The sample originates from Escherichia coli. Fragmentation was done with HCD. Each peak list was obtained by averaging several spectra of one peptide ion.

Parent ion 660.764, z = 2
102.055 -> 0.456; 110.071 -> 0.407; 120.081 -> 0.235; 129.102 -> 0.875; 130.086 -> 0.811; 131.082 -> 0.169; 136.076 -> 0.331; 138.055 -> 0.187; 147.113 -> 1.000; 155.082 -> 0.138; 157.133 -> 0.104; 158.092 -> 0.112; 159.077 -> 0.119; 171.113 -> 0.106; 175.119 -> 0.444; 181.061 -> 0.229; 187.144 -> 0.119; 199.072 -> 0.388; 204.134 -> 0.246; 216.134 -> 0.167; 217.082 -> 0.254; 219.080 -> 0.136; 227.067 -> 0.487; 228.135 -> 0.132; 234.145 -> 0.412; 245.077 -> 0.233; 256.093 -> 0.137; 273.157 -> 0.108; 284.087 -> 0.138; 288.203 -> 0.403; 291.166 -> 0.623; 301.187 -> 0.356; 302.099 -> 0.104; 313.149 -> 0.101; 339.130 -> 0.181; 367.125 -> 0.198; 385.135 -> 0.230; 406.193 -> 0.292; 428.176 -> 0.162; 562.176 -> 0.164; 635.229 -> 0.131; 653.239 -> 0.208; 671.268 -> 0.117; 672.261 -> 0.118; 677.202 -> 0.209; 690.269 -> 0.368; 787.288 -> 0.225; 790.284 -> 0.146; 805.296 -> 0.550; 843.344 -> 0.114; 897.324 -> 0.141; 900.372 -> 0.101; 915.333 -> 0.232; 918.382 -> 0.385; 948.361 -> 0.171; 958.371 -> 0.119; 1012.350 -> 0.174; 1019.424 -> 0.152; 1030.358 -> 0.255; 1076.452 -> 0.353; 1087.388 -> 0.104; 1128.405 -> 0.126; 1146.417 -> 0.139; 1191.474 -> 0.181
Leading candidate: EDGTIDFDDGSK with a sodium ion in place of a proton (+21.982 Da); the site is not settled, probability 0.99
Taxon: Escherichia coli
Ion assignments: y1 147.113, y2 234.145, y3 291.166, y4 406.193, y6 690.269, y7 805.296, y8 918.382, y9 1019.424, y10 1076.452, y11 1191.474, b2 245.077, b3 302.099, b8 915.333, b9 1030.358, b10 1087.388, y1-18 129.102, y1-17 130.086, y2-18 216.134, y3-18 273.157, y6-18 672.261, y7-18 787.288, y8-18 900.372, b2-18 227.067, b3-18 284.087, b4-18 385.135, b8-18 897.324, b9-18 1012.350, a1 102.055, a2 217.082, int(GT-28) 131.082, int(GT) 159.077, immonium F 120.081